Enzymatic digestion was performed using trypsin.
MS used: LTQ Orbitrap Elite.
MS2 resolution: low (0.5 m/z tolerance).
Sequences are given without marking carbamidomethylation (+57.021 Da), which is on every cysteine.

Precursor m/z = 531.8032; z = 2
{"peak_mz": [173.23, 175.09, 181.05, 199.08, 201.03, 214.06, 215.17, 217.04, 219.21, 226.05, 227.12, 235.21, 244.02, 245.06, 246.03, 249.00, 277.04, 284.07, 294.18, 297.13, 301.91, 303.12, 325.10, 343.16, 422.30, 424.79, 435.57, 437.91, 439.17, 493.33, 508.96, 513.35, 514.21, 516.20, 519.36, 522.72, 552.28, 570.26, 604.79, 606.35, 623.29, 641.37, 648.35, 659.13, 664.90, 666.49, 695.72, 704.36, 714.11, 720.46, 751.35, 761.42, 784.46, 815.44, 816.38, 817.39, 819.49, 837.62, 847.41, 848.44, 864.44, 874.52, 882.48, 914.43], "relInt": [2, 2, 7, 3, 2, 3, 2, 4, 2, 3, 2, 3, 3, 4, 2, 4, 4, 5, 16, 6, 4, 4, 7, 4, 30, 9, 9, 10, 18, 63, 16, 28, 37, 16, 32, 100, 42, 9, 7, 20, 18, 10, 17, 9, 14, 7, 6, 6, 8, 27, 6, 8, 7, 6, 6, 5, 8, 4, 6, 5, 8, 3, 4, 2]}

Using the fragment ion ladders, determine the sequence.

The neutral mass calculated from the precursor m/z 531.8032 and charge 2+ is 1061.592 Da.

y-ion ladder, read starting at the C-terminus, from H2O plus a proton (19.018):
y(n) 181.05: +162.03 = a gap of unknown composition
y(n) 294.18: +113.13 = L/I
y(n) 422.30: +128.12 = K/Q
y(n) 493.33: +71.03 = A
y(n) 606.35: +113.02 = L/I
y(n) 720.46: +114.11 = N
y(n) 819.49: +99.03 = V
Gap from the last y ion to MH+: 243.11 = perhaps D + K/Q, or E + N, or G + W, or R + S (order unknown)

We read the b series from the N-terminus, starting from a proton (1.007):
b2 244.02: +243.01 = perhaps D + K/Q, or E + N, or G + W, or R + S (order unknown)
b3 343.16: +99.14 = V
b5 570.26: +227.10 = perhaps A + R, or K/Q + V, or L/I + N (order unknown)
b6 641.37: +71.11 = A
b8 882.48: +241.11 = perhaps K/Q + L/I (order unknown)
Going from the last b ion to the whole peptide (MH+ minus water): 162.11 = a gap of unknown composition

Result: (243.01 Da)VNLA(K/Q)L(162.03 Da), incomplete where a mass is shown. L is written for L/I.

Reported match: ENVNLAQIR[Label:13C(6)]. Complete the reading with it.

243.01 = EN (calculated 243.086)
162.03 = R[Label:13C(6)] (calculated 162.121)
Its calculated mass is 1061.592 Da, and the precursor gives 1061.592.

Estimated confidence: 99%
Identified fragments: {"181.05": "y1", "294.18": "y2", "422.30": "y3", "493.33": "y4", "606.35": "y5", "720.46": "y6", "819.49": "y7", "244.02": "b2", "343.16": "b3", "570.26": "b5", "641.37": "b6", "882.48": "b8", "226.05": "b2-18", "325.10": "b3-18", "439.17": "b4-18", "552.28": "b5-18", "623.29": "b6-18", "751.35": "b7-18", "864.44": "b8-18", "522.72": "precursor-18(2+)"}